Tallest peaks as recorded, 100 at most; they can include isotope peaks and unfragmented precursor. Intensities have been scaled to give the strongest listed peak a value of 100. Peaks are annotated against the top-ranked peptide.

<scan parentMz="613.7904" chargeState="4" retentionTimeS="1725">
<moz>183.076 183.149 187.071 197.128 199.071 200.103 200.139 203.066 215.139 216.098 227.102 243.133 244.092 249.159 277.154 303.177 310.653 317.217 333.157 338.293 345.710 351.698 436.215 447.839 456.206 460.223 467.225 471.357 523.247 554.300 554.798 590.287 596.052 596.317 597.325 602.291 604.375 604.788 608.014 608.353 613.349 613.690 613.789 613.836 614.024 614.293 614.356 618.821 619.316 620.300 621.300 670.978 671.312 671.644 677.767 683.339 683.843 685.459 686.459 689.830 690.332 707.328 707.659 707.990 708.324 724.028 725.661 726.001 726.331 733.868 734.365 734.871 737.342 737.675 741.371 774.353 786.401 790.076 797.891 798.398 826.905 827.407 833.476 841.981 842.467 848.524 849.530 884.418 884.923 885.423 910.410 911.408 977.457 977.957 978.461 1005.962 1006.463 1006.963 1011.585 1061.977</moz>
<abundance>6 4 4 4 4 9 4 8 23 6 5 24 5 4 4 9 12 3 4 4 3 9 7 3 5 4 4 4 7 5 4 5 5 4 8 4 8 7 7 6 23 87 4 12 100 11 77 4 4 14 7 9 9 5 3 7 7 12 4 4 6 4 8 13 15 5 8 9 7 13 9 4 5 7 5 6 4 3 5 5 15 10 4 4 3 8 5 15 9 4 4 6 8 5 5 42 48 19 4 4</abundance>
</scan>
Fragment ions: 303.177 y2 | 554.300 y8^2+ | 618.821 y9^2+ | 683.339 y10^2+ | 733.868 y11^2+ | 826.905 y12^2+ | 884.418 y13^2+ | 977.457 y15^2+ | 1005.962 y16^2+ | 670.978 y16^3+ | 243.133 b2 | 215.139 a2 | 613.789 precursor^4+ | 244.092 int. GGE | 554.798 y8^2+ isotope | 671.312 y16^3+ isotope | 671.644 y16^3+ 2nd isotope | 683.843 y10^2+ isotope | 734.365 y11^2+ isotope | 734.871 y11^2+ 2nd isotope | 827.407 y12^2+ isotope | 884.923 y13^2+ isotope | 885.423 y13^2+ 2nd isotope | 977.957 y15^2+ isotope | 978.461 y15^2+ 2nd isotope | 1006.463 y16^2+ isotope | 1006.963 y16^2+ 2nd isotope
Peptide: LEAQGGEDWTEEKRVEYEQR
Conf.: 99%
Monoisotopic mass: 2451.1302 Da
Bonds covered: 10 of 19
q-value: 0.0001

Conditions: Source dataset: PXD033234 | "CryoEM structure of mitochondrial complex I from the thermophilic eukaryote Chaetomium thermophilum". Sample species: Thermochaetoides thermophila. Conditions of this sample: material: purified mitochondrial complex I. Proteolysis: trypsin. Setup: Orbitrap Fusion Lumos, HCD.